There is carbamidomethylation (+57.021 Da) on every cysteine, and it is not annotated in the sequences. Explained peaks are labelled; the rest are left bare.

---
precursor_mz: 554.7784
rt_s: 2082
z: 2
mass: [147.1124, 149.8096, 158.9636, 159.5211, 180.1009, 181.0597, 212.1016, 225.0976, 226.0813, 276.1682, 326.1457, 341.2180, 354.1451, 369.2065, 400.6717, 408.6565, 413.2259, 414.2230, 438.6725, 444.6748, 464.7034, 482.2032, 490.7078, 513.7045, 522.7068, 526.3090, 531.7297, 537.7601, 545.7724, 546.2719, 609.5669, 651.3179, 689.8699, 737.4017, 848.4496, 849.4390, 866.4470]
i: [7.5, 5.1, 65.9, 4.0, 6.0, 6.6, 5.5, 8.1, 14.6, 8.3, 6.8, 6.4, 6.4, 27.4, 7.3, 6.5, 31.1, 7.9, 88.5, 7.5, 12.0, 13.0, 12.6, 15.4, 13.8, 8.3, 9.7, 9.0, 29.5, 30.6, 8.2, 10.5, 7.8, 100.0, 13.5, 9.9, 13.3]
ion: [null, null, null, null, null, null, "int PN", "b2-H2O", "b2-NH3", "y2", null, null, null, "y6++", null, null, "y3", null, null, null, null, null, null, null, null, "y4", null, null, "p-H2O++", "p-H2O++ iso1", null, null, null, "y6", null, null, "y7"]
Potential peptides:
1) QNEPNIHTR	very high, 99%
PTMs: none | Elemental formula: C45H73N17O16 | Calculated mass: 1107.5421 Da | Error: +0.1 ppm | Bonds covered: 5 of 8 | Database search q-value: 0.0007 | Protein: PA14 domain-containing protein (Bd3184, Q6MIH4) | Residues: 21-29 | Taxon: Bdellovibrio bacteriovorus | Stretches of unproven order: Q1-N2, P4-N5, T8-R9

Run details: enzyme=trypsin. MS/MS fragmentation: HCD.